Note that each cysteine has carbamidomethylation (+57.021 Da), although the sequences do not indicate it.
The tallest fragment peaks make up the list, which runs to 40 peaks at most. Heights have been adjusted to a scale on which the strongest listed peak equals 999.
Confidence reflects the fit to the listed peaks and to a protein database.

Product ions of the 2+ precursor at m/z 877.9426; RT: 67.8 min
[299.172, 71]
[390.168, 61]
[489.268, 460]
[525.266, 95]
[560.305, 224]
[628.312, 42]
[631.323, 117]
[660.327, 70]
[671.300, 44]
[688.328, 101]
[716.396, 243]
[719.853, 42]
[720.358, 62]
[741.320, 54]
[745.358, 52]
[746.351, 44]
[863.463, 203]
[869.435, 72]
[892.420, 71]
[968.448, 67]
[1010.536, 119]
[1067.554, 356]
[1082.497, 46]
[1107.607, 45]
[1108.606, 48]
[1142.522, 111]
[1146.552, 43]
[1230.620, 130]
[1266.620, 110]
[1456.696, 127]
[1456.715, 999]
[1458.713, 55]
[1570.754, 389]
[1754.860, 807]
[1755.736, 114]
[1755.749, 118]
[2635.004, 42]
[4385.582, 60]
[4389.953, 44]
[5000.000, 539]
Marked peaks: 1456.715 [y14] | 489.268 [y5] | 1570.754 [y15] | 1067.554 [y11] | 716.396 [y8] | 560.305 [y6] | 863.463 [y9] | 1230.620 [y12] | 1010.536 [y10] | 1266.620 [b12] | 688.328 [b6] | 525.266 [b5] | 869.435 [prec-NH3^2+] | 299.172 [b3] | 892.420 [b8] | 720.358 [y14-H2O^2+ isotope] | 390.168 [internal PEY] | 745.358 [b7] | 671.300 [b6-NH3] | 719.853 [y14-H2O^2+]
Proposed peptide: AINPEYGFFGVAPGTSK (near certain)
Calculated monoisotopic mass: 1753.8675 Da; Bonds covered: 9 of 16; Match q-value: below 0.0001; Order taken from the database: A1-I2, P4-E5, G10-V11, P13-K17

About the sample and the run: Sample source (organism): Adineta vaga. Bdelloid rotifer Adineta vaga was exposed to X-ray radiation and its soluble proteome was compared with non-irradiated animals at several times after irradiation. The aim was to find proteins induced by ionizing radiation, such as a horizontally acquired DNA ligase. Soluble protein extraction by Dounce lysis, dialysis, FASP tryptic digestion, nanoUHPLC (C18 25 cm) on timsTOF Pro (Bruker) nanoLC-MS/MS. Recorded for this sample: material: whole animal soluble protein extract. Proteolysis: trypsin. Source instrument: timsTOF Pro.